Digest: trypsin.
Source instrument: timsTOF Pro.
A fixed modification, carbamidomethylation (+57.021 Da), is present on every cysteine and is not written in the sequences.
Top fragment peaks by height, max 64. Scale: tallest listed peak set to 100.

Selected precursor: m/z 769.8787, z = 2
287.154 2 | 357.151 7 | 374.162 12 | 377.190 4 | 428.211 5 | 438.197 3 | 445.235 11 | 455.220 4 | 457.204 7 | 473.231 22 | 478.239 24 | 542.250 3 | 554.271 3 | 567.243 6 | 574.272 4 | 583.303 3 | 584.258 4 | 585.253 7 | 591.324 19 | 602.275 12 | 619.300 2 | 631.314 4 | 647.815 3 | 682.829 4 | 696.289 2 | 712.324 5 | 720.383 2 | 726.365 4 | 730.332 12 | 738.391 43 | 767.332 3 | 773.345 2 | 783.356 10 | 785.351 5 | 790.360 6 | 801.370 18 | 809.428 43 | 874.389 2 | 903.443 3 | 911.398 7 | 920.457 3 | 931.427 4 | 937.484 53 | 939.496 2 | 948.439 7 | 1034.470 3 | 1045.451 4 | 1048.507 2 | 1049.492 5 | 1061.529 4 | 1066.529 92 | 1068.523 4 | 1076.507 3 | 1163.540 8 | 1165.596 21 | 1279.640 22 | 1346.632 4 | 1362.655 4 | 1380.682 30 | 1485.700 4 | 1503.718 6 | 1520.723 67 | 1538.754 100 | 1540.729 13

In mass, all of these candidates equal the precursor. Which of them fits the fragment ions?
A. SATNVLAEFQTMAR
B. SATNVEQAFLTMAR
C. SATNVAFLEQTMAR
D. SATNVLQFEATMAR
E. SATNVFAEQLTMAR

B
Totals of matched b and y ions: 11 for A, 19 for B, 11 for C, 11 for D and 13 for E.

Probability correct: 99%
Assigned peaks: {"377.190": "y3", "478.239": "y4", "591.324": "y5", "738.391": "y6", "809.428": "y7", "937.484": "y8", "1066.529": "y9", "1165.596": "y10", "583.303": "y10^2+", "1279.640": "y11", "1380.682": "y12", "726.365": "y13^2+", "374.162": "b4", "473.231": "b5", "602.275": "b6", "730.332": "b7", "801.370": "b8", "948.439": "b9", "1061.529": "b10", "720.383": "y6-18", "920.457": "y8-17", "1048.507": "y9-18", "1049.492": "y9-17", "631.314": "y11-18^2+", "455.220": "b5-18", "584.258": "b6-18", "585.253": "b6-17", "712.324": "b7-18", "783.356": "b8-18", "1346.632": "b13-18", "445.235": "a5", "1538.754": "prec", "428.211": "VEQA internal"}